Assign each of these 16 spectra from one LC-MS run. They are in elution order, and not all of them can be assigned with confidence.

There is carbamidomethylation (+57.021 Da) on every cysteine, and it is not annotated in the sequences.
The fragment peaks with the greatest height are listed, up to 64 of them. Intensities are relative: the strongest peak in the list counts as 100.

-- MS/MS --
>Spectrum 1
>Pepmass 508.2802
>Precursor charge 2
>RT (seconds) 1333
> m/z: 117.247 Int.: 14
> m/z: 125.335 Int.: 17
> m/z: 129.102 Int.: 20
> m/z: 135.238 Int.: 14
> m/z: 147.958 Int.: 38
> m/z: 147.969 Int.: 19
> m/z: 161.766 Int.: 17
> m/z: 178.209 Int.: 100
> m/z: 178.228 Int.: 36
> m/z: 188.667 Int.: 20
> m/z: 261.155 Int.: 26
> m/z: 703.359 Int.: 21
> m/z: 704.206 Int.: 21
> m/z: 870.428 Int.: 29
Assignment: KQALDQANK
Conf.: 60%
Peak labels: 261.155 y2 +NK, 129.102 y1-H2O, 870.428 y8-NH3

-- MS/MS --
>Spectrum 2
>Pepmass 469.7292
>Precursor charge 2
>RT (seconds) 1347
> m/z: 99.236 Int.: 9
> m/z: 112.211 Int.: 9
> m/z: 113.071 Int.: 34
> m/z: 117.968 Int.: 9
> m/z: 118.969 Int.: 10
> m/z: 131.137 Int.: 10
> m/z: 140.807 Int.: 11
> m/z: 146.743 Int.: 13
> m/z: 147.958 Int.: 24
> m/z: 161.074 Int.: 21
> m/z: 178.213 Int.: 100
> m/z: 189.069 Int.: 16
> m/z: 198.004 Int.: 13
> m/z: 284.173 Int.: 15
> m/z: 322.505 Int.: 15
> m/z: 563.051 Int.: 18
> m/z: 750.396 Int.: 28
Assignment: GMLDTHHK
Conf.: 35%
Peak labels: 284.173 y2 +HK, 750.396 y6, 189.069 b2 +GM, 161.074 a2

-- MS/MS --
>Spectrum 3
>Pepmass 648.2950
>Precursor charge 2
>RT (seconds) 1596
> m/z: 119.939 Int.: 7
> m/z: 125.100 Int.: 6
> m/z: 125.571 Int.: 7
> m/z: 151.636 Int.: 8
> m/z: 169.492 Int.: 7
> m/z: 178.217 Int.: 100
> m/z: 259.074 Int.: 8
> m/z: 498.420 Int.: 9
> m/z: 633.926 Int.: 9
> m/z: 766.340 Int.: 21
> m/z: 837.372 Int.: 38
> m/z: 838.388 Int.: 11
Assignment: TGSGGVASSSESNR
Conf.: 60%
Peak labels: 766.340 y7, 837.372 y8 +A

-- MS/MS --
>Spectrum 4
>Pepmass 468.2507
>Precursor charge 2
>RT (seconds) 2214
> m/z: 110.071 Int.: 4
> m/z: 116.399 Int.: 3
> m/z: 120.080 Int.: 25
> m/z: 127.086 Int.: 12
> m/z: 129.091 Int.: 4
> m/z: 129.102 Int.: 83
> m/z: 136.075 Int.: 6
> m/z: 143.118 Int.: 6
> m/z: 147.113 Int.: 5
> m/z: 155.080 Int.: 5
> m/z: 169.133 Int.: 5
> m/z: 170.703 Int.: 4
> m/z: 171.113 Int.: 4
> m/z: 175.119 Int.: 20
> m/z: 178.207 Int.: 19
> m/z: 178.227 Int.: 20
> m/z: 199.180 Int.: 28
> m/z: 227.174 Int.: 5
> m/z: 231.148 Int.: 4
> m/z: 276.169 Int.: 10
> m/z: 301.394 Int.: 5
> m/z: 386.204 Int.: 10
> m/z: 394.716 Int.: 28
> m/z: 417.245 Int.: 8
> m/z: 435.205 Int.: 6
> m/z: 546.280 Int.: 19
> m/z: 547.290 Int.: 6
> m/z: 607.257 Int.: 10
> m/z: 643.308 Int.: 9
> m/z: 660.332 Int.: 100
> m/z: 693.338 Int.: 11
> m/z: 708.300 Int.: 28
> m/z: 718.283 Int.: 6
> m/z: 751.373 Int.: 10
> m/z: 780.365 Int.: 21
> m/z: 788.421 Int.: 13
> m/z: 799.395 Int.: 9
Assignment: FKNELER
Conf.: 90%
Theoretical neutral mass: 934.4872 Da | Matched intensity: 42% | Bond coverage: 5 of 6 | Order taken from the database: L5-E6
Peak labels: 175.119 y1 +R, 417.245 y3 +LE, 546.280 y4 +E, 660.332 y5 +N, 788.421 y6 +K, 394.716 y6++, 276.169 b2 +FK, 643.308 y5-NH3, 386.204 y6-NH3++, 120.080 imm. F

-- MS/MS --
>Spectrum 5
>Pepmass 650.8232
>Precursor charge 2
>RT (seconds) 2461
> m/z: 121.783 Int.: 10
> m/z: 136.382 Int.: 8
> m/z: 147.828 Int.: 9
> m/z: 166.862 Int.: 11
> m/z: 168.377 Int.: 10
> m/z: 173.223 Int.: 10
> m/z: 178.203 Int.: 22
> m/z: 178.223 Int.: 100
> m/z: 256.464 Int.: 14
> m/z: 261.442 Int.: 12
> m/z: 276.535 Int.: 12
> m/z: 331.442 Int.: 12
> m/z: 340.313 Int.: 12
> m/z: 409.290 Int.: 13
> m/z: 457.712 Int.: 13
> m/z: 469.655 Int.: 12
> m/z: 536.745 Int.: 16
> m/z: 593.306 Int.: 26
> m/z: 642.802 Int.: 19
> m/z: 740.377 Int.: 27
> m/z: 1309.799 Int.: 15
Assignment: none found

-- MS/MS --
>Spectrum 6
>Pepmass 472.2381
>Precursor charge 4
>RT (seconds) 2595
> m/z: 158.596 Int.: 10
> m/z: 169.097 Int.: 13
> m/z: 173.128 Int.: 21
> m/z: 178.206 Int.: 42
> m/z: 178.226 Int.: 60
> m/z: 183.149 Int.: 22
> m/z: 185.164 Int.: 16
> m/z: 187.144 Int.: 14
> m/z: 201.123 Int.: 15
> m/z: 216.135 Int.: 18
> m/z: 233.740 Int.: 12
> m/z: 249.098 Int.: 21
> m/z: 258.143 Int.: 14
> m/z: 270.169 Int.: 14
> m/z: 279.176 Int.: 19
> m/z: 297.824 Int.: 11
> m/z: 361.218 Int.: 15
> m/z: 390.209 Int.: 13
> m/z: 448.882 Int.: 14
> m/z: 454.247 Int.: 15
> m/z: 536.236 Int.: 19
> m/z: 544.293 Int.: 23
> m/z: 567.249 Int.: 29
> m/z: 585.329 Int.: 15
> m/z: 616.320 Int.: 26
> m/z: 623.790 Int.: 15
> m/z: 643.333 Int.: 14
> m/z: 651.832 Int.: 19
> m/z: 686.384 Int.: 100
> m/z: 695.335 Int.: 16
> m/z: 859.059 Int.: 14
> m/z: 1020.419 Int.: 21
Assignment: none found

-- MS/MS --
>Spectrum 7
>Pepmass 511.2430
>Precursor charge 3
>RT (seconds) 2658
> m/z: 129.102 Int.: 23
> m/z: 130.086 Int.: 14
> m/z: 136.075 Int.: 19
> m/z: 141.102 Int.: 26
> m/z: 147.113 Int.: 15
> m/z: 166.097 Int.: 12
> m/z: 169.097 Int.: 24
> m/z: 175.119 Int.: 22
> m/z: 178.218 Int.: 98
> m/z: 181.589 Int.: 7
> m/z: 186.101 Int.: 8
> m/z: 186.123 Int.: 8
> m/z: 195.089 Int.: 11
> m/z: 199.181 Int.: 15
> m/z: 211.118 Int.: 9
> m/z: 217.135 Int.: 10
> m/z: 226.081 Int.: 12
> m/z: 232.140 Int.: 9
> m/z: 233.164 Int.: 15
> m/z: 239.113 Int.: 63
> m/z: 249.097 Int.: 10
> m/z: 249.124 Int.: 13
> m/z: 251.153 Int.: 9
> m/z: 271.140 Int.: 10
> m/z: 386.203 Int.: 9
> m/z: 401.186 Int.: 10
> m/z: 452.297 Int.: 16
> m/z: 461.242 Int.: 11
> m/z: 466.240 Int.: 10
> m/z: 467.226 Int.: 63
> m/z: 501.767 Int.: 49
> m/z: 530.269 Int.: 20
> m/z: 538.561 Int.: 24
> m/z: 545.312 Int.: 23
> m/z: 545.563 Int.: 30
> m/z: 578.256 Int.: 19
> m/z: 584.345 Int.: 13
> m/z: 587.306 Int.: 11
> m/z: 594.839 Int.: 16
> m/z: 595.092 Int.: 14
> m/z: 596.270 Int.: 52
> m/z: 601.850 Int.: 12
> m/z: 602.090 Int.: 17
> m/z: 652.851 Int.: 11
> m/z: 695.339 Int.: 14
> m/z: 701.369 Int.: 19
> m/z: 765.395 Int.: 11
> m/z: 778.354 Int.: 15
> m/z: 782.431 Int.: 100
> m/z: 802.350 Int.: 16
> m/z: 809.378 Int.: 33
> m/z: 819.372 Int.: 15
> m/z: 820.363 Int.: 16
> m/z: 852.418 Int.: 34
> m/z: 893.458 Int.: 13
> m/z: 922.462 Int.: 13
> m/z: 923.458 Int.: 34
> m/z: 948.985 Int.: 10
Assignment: no reliable match

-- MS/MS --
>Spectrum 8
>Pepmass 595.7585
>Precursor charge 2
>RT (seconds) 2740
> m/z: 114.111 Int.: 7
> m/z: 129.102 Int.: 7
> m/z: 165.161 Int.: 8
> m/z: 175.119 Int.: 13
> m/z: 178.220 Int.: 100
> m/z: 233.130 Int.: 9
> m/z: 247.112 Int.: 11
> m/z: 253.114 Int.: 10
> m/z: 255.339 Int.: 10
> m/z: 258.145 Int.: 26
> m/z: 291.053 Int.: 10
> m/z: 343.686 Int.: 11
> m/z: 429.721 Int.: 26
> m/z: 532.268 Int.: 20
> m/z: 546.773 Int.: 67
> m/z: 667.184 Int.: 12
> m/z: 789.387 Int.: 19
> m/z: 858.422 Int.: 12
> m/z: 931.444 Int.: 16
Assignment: not identified

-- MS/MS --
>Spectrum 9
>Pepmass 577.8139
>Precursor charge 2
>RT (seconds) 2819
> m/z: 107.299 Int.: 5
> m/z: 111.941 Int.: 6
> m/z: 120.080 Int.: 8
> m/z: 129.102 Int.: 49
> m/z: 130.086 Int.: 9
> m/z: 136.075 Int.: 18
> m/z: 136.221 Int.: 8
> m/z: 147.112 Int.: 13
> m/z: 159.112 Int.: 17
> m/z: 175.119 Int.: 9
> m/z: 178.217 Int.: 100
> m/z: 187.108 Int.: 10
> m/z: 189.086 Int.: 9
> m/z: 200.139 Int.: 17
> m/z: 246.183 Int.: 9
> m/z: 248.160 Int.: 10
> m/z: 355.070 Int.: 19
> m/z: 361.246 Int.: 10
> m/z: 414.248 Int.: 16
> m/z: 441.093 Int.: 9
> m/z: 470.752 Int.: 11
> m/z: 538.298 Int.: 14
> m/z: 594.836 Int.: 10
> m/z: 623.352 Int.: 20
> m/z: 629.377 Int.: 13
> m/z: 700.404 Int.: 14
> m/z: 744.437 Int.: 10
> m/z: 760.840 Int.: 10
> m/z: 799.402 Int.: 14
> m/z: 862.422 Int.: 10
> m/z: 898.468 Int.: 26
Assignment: KQVFDQYVK
Conf.: 90%
Theoretical neutral mass: 1153.6132 Da | Matched intensity: 29% | Bond coverage: 4 of 8 | Order taken from the database: K1-Q2, F4-Y7
Peak labels: 147.112 y1 +K, 246.183 y2 +V, 799.402 y6, 898.468 y7 +V, 129.102 y1-H2O, 130.086 y1-NH3, 120.080 imm. F, 136.075 imm. Y

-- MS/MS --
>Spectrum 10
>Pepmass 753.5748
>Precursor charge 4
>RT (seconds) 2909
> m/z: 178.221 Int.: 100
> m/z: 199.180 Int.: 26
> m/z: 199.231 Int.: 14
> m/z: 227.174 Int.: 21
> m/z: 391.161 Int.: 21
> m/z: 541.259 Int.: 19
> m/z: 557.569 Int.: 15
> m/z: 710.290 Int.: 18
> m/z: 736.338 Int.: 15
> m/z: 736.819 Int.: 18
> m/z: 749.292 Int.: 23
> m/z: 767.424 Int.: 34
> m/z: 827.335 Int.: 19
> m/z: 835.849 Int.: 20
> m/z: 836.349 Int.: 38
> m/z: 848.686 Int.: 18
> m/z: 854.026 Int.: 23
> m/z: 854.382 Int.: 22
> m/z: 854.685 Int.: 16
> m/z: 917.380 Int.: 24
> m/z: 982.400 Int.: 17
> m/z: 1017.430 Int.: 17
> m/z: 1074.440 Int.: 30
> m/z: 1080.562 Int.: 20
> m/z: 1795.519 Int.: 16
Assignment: not identified

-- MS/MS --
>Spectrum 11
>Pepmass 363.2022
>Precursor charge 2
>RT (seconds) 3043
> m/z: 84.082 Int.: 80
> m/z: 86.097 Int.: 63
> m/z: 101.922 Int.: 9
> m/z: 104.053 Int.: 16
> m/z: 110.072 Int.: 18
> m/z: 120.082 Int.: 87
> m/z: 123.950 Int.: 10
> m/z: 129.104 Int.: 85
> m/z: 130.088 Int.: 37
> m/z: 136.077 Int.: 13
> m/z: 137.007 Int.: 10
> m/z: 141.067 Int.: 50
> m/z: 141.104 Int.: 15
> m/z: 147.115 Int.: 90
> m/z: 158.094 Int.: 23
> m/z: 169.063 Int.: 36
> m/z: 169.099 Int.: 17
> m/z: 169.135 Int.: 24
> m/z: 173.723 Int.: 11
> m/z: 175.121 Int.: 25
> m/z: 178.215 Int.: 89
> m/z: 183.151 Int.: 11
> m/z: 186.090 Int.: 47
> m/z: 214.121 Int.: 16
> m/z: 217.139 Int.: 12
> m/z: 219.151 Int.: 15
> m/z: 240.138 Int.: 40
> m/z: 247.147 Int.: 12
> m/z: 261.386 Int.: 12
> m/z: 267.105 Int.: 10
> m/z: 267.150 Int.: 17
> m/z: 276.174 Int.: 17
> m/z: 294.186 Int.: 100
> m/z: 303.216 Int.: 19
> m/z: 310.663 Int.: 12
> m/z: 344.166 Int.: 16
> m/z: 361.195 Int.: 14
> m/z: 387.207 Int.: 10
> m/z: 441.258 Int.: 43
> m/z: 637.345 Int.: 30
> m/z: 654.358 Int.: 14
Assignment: unidentified

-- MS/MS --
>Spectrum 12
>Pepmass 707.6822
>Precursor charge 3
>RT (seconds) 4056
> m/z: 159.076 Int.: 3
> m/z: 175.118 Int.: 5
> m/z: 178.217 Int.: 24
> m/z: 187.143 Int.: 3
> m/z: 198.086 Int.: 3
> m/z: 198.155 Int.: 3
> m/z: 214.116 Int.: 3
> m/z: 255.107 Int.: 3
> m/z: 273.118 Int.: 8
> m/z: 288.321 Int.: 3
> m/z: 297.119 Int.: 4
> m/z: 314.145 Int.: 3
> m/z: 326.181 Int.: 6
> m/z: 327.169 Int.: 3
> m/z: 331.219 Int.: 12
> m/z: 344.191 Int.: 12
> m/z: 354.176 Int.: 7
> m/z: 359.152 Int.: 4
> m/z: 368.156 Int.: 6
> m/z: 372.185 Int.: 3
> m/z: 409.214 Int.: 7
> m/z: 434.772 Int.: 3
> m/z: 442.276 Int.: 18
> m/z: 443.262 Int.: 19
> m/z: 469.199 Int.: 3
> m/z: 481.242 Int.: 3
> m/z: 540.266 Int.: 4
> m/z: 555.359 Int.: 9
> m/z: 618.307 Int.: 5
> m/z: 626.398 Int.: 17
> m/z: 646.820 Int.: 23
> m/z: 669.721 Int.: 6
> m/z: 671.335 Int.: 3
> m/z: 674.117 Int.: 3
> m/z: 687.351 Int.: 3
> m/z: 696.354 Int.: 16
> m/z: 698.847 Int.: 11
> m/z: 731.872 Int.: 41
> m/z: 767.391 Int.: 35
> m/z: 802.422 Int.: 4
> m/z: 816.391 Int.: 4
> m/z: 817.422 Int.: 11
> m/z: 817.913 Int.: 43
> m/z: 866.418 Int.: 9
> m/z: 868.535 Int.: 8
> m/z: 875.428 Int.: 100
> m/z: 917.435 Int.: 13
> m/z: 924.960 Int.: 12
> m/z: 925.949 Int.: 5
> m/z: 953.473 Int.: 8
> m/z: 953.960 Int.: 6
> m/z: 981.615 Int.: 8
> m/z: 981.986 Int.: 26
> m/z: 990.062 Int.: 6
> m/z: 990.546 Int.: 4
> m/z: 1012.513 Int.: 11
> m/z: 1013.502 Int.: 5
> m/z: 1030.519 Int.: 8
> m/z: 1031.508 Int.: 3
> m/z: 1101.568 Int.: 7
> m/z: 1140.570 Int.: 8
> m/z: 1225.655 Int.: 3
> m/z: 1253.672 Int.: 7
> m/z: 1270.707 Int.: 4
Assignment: unidentified

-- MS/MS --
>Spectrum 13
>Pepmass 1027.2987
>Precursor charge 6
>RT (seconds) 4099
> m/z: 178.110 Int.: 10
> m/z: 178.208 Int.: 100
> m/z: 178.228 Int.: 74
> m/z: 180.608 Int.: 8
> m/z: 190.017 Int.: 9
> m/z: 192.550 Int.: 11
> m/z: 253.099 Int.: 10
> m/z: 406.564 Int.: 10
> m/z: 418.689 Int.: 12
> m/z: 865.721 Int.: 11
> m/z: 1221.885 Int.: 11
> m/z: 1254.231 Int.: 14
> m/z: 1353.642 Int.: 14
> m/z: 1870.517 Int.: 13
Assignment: unidentified

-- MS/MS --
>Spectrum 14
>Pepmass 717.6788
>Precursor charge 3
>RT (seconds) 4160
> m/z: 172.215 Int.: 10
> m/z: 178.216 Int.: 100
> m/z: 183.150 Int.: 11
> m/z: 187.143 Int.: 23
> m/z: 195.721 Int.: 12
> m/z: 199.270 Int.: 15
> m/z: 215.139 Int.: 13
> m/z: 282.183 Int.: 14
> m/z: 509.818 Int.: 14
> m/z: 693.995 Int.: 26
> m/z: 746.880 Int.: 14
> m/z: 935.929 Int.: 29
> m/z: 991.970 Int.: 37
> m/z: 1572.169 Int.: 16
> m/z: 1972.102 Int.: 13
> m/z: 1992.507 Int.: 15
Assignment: none found

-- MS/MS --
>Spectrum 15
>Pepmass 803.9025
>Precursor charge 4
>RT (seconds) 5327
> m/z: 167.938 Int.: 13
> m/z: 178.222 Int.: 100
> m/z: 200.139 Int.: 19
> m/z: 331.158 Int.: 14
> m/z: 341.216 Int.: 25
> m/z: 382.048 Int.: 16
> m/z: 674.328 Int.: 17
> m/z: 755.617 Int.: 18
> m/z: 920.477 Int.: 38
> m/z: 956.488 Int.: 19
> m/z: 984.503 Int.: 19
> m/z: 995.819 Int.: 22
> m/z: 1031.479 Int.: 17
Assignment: VLGRTGSQGQCTQVRVEFM(+15.99)DDTSRSIIR
Conf.: 60%
Peak labels: 920.477 y15++, 984.503 b10

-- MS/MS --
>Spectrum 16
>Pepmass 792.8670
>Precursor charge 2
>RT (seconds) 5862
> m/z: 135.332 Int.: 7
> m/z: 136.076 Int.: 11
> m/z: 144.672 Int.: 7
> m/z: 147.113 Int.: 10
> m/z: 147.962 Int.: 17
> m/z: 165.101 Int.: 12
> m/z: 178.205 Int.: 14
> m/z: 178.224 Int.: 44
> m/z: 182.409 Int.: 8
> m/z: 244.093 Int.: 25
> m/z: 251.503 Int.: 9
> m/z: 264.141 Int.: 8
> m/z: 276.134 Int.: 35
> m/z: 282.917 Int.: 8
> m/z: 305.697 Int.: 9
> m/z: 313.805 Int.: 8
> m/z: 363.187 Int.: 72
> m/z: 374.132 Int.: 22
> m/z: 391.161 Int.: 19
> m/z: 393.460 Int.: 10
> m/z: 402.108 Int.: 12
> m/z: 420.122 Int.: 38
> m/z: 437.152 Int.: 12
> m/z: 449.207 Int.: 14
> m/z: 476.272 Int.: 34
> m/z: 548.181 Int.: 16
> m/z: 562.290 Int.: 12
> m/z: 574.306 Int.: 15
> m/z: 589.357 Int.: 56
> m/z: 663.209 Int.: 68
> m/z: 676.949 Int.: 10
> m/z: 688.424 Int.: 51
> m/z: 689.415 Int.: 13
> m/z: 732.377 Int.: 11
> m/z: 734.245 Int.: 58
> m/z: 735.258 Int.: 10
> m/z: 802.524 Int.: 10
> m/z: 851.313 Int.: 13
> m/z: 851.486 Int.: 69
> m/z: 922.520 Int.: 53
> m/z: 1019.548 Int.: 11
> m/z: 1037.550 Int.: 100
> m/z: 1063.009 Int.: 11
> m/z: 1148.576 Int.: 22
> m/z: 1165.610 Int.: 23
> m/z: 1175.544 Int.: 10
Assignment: none found

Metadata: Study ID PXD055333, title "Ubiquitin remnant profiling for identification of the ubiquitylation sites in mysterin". Taxonomy: Homo sapiens. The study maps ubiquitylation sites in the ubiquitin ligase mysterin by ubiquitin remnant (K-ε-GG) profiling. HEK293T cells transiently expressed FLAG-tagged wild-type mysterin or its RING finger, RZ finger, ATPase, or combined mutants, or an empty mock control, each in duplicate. The sample: strain: HEK293T; material: cells; genotype: mysterin RING finger and ATPase mutant (H4014N/K2426A/K2775A) overexpression; extract: K-ε-GG ubiquitin remnant peptide enrichment. Enzyme used for proteolysis: trypsin. Mass spectrometer: Orbitrap Fusion Lumos. Fragmentation method: HCD.